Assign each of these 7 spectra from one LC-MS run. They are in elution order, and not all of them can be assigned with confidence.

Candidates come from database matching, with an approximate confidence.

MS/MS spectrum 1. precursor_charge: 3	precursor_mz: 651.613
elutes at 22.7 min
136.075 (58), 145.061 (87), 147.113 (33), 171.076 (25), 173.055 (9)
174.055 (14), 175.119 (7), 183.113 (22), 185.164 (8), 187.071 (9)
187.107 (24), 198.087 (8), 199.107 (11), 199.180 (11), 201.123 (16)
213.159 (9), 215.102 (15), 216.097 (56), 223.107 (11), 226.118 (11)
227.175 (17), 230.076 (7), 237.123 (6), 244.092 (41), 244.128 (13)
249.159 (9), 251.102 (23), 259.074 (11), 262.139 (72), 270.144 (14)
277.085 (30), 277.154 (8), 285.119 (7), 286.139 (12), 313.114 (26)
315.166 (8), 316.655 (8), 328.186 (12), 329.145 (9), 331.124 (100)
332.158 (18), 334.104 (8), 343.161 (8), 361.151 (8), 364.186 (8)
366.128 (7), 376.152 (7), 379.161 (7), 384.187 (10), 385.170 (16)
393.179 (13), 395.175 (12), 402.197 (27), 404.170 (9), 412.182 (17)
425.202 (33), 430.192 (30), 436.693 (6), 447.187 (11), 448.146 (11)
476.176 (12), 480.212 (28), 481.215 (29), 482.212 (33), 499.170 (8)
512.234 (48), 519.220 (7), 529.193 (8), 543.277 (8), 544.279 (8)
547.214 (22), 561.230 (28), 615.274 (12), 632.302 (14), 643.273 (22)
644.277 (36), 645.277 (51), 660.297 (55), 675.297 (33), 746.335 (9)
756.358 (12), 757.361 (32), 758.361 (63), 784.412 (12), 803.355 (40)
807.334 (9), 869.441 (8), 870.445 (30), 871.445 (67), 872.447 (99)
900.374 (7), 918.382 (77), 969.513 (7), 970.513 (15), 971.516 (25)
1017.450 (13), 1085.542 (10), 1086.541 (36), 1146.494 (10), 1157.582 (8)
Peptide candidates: {"IW(+31.99)DNVM(+15.99)EVDGAYSYDK": 0.90}
Theoretical neutral mass: 1951.8146 Da
Matched intensity: 34%
Residues the ladder does not order: I1-W2
What each peak is:
mz,ion
136.08,immonium Y
147.11,y1
244.09,internal-DGA
244.13,y2-H2O
262.14,y2
329.15,y5-H2O++
332.16,b2
343.16,internal-VDGA
361.15,internal-NVM(+15.99)
366.13,internal-SYD
376.15,internal-VM(+15.99)E
379.16,internal-GAYS
393.18,y7-H2O++
425.20,y3
447.19,b3
448.15,internal-W(+31.99)DN
476.18,internal-DNVM(+15.99)
512.23,y4
529.19,internal-YSYD
547.21,internal-W(+31.99)DNV
561.23,b4
632.30,a5
643.27,b5-NH3
660.30,b5
675.30,y5
746.34,y6
803.36,y7
807.33,b6
900.37,y8-H2O
918.38,y8
1017.45,y9
1146.49,y10

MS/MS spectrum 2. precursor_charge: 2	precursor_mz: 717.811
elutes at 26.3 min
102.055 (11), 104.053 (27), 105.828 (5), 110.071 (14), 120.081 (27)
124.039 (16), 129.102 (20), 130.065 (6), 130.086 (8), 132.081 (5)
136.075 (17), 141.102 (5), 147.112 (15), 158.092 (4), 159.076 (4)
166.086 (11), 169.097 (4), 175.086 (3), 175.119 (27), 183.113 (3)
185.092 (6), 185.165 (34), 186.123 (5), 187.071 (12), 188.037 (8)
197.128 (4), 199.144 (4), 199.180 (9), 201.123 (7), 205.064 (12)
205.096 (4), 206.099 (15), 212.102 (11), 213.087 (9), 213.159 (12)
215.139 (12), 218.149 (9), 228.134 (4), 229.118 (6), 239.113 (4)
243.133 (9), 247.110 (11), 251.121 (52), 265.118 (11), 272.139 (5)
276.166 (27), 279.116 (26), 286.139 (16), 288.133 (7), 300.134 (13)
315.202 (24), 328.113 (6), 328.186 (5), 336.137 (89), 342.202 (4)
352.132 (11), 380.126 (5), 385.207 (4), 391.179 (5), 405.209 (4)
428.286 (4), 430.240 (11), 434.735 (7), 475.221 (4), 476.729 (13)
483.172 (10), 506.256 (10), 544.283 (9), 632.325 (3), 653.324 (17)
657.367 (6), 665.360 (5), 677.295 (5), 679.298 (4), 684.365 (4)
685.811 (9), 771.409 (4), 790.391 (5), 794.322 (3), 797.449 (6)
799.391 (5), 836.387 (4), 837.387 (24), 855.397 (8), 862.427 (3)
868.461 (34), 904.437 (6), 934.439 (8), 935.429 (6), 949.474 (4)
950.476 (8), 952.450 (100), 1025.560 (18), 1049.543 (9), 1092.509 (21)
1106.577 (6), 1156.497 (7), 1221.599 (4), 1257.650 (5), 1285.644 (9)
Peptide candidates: {"MFGM(+15.99)PW(+15.99)FTETR": 0.75, "none of these": 0.25}
What each peak is:
mz,ion
102.06,immonium E
104.05,immonium M
120.08,immonium F
158.09,y1-NH3
175.12,y1
205.06,internal-GM(+15.99)
205.10,internal-FG
251.12,a2
272.14,internal-PW(+15.99)-CO
276.17,y2
279.12,b2
300.13,internal-PW(+15.99)
336.14,b3
352.13,internal-FGM(+15.99)
405.21,y3
476.73,y7++
483.17,b4
506.26,y4
653.32,y5
677.30,internal-PW(+15.99)FTE
685.81,p-CH4SO++
837.39,y6-H2O
855.40,y6
934.44,y7-H2O
935.43,y7-NH3
952.45,y7
1092.51,y9-CH4SO
1156.50,y9

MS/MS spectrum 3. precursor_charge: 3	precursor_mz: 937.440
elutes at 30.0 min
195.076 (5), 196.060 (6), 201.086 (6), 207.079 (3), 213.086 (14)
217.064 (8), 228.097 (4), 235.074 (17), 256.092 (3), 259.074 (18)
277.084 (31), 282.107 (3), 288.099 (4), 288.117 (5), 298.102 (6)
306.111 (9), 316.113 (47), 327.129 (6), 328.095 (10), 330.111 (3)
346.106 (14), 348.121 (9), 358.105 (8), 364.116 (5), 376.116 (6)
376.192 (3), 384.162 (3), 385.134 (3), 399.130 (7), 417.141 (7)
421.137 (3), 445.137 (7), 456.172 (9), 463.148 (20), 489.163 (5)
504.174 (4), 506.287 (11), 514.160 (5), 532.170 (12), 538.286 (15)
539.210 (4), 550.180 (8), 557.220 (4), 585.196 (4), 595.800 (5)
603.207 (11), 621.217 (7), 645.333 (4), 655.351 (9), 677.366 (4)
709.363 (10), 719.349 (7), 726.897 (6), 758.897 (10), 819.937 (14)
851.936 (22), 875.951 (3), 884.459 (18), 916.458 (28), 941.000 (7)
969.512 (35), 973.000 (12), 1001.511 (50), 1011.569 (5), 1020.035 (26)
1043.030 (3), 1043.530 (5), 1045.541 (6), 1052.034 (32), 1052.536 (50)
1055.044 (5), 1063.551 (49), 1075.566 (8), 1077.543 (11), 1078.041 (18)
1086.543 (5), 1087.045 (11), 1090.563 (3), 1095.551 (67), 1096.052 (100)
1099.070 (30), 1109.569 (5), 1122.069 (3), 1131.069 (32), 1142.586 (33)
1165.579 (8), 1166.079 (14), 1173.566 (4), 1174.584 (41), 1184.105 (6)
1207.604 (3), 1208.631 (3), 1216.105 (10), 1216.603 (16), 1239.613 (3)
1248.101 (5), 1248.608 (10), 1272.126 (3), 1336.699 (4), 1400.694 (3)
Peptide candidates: {"DAEMSATTGIEWVQVDVTRPVM(+15.99)SNR at M+2": 0.90}
Theoretical neutral mass: 2807.3218 Da
Matched intensity: 37%
Residues the ladder does not order: D1-E3, M4-T7, V17-R19, P20-M22, S23-R25
What each peak is:
mz,ion
288.12,a3
298.10,b3-H2O
316.11,b3
330.11,internal-EMS-H2O
348.12,internal-EMS
376.19,y3
506.29,y9-CH4SO++
538.29,y9++
595.80,y10++
645.33,y11++
655.35,y6-CH4SO
677.37,y12-CH4SO++
709.36,y12++
719.35,y6
726.90,y13-CH4SO++
758.90,y13++
819.94,y14-CH4SO++
851.94,y14++
884.46,y15-CH4SO++
916.46,y15++
941.00,y16-CH4SO++
969.51,y17-CH4SO++
973.00,y16++
1001.51,y17++
1011.57,y9-CH4SO
1020.04,y18-CH4SO++
1043.03,y18-H2O++
1043.53,y18-NH3++
1052.03,y18++
1052.54,y18++ 13C
1075.57,y9
1173.57,y10-NH3
1400.69,y12-NH3

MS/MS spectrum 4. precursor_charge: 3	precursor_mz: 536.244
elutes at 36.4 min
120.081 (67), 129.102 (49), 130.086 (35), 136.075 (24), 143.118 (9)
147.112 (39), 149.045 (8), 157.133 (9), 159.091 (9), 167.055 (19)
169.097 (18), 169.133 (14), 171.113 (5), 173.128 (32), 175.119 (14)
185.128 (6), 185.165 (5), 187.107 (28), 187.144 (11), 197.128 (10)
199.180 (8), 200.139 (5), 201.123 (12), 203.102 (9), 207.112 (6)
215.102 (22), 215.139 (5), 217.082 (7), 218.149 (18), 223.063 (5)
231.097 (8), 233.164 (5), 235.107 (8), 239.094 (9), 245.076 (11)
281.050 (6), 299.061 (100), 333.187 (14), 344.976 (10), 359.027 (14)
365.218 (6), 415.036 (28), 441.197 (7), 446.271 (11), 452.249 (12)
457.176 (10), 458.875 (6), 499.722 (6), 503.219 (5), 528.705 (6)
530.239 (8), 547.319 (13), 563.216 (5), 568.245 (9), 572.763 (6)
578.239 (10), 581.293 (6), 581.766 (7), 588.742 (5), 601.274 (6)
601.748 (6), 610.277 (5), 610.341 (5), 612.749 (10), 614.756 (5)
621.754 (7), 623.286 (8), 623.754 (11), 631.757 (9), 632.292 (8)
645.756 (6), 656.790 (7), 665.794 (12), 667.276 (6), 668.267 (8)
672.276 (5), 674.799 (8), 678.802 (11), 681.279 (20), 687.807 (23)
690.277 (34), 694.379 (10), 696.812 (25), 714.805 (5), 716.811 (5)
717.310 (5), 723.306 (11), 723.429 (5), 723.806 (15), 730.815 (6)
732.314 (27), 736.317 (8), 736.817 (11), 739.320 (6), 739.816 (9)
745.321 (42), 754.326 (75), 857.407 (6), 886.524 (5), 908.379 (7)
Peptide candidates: {"VDETTLSEIESFAK plus a calcium ion in place of two protons (+37.947 Da), site not determined": 0.90}
What each peak is:
mz,ion
120.08,immonium F
129.10,y1-H2O
130.09,y1-NH3
147.11,y1
187.11,a2
200.14,y2-H2O
201.12,y2-NH3
215.10,b2
218.15,y2
365.22,y3
452.25,y4
503.22,y13+++
530.24,p-H2O+++
572.76,y10-H2O++
581.29,y5
581.77,y10++
623.29,y11-H2O++
632.29,y11++
687.81,y12-H2O++
694.38,y6
696.81,y12++
745.32,y13-H2O++
754.33,y13++

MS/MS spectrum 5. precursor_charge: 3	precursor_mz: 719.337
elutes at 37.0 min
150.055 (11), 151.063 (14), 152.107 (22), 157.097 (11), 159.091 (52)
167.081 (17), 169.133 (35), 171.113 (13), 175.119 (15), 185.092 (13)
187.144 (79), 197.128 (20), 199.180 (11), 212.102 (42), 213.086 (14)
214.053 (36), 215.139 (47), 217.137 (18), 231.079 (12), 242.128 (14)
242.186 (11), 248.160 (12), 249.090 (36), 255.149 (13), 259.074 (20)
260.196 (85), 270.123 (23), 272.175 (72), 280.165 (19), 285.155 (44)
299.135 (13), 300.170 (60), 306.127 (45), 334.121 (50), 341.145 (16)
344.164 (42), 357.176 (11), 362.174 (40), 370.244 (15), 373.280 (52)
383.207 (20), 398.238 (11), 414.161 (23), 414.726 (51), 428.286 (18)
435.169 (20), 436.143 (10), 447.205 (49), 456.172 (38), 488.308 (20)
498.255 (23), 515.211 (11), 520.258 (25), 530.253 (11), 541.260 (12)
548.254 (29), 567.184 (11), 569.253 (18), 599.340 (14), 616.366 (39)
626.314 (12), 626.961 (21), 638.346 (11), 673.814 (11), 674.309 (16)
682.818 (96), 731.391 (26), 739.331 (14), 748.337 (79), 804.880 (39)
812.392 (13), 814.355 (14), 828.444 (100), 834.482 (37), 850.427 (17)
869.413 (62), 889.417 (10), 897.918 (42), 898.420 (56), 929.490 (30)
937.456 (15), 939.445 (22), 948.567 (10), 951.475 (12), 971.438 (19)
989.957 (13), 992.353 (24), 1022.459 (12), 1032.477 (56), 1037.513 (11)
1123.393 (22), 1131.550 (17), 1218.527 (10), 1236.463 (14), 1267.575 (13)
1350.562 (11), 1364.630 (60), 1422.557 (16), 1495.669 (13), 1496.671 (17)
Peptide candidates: {"LTM(+15.99)WIMPNSDTPDQDLLK and a sodium ion in place of a proton (+21.982 Da), position not fixed by the fragments": 0.90}
What each peak is:
mz,ion
159.09,immonium W
185.09,internal-PD-CO
187.14,y3++
197.13,b2-H2O
212.10,internal-PN
213.09,internal-PD
215.14,b2
231.08,internal-TM(+15.99)-H2O
242.19,y2-H2O
249.09,internal-TM(+15.99)
260.20,y2
299.14,internal-PNS
300.17,y5-NH3++
306.13,internal-M(+15.99)W-CO
334.12,internal-M(+15.99)W
341.15,internal-PDQ
344.16,b3-H2O
357.18,internal-QDL
362.17,b3
373.28,y3
414.73,y7++
435.17,internal-TM(+15.99)W
436.14,internal-PNSD(+21.98)
447.21,internal-M(+15.99)WI
456.17,internal-PDQD
488.31,y4
520.26,a4
548.25,b4
569.25,internal-PDQDL
599.34,y5-NH3
616.37,y5
673.81,y12-H2O++
674.31,y12-NH3++
682.82,y12++
731.39,y6
739.33,y13-H2O++
748.34,y13++
804.88,y14++
828.44,y7
897.92,y15++
898.42,y15++ 13C
929.49,y8
971.44,y16++
1267.58,y11
1364.63,y12
1495.67,y13
1496.67,y13 13C

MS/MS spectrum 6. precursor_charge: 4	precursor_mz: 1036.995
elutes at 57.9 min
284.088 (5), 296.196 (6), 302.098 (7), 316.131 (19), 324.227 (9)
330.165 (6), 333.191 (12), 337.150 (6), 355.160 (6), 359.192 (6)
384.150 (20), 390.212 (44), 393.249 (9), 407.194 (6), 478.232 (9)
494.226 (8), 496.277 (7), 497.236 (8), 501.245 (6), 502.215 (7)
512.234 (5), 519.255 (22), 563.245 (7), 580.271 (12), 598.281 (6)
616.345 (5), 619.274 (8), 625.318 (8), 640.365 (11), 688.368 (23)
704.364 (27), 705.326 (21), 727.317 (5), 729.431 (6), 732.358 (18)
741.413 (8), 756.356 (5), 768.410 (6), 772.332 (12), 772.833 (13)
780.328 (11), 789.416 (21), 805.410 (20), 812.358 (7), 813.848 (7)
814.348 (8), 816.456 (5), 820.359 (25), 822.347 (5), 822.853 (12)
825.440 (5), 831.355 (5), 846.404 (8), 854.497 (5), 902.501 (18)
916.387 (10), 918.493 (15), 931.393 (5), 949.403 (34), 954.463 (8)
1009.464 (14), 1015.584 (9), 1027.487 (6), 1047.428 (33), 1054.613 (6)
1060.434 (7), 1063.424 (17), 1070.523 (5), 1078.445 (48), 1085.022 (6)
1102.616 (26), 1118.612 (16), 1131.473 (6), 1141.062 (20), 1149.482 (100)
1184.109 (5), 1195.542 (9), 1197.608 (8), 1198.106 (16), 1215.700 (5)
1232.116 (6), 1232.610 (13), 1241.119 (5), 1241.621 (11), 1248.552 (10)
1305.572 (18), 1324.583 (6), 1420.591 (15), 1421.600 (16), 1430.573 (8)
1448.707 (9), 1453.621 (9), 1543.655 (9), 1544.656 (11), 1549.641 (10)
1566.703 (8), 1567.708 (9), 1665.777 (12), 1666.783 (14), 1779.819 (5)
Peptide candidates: {"TKEEMINYWEELVNKYPIISLEDGVAEEDWEGWK at M+2": 0.99}
Theoretical neutral mass: 4141.9507 Da
Matched intensity: 56%
Residues the ladder does not order: T1-E3, E4-M5, Y16-I18, D29-W30, W33-K34
What each peak is:
mz,ion
284.09,internal-EDG-H2O
302.10,internal-EDG
316.13,internal-WE
324.23,internal-PII
330.17,internal-SLE
333.19,y2
359.19,b3
390.21,y3
501.25,y4-H2O
519.26,y4
619.27,b5
704.36,a6
727.32,b11++
732.36,b6
820.36,y6
822.85,y14-H2O++
846.40,b7
931.39,y7-H2O
949.40,y7
954.46,b15++
1009.46,b8
1027.49,b16-NH3++
1060.43,y8-H2O
1078.45,y8
1131.47,y9-H2O
1141.06,b18++
1149.48,y9
1195.54,b9
1197.61,b19++
1198.11,b19++ 13C
1232.12,b20-H2O++
1232.61,b20-NH3++
1241.12,b20++
1241.62,b20++ 13C
1248.55,y10
1305.57,y11
1324.58,b10
1420.59,y12
1421.60,y12 13C
1453.62,b11
1549.64,y13
1566.70,b12
1567.71,b12 13C
1665.78,b13
1666.78,b13 13C
1779.82,b14

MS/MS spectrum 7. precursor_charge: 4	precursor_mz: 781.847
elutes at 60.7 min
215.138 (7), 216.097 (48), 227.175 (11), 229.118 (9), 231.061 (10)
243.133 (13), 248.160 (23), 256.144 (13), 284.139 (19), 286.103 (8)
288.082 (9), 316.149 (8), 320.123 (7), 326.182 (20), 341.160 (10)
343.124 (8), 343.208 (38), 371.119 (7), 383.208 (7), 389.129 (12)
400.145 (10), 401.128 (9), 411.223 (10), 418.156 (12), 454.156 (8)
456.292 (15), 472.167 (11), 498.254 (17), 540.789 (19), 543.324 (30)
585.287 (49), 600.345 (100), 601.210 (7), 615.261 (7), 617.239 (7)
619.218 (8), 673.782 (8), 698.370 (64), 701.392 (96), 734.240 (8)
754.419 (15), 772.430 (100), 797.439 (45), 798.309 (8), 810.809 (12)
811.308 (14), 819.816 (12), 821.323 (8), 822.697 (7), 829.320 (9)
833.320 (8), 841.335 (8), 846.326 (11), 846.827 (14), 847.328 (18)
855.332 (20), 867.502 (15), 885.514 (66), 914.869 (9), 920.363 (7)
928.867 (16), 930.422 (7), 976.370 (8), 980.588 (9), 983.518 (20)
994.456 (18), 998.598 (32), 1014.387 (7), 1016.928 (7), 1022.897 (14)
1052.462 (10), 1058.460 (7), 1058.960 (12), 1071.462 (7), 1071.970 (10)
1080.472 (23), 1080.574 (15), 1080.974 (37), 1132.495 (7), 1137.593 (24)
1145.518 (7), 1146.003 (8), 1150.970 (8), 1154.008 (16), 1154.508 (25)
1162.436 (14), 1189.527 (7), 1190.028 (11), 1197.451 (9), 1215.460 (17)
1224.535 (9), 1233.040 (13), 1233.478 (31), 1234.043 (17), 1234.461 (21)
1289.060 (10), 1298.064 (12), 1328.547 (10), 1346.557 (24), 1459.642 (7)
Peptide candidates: none found

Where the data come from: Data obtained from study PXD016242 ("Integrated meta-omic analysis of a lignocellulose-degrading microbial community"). The sample: organism: SEM1b microbial consortium (Ruminiclostridium thermocellum, Coprothermobacter proteolyticus, Methanothermobacter thermautotrophicus and others); material: cells from culture; medium: spruce cellulose medium; time: 18 h. Proteins were digested with trypsin. The instrument in this experiment was Q Exactive; ions were fragmented by HCD.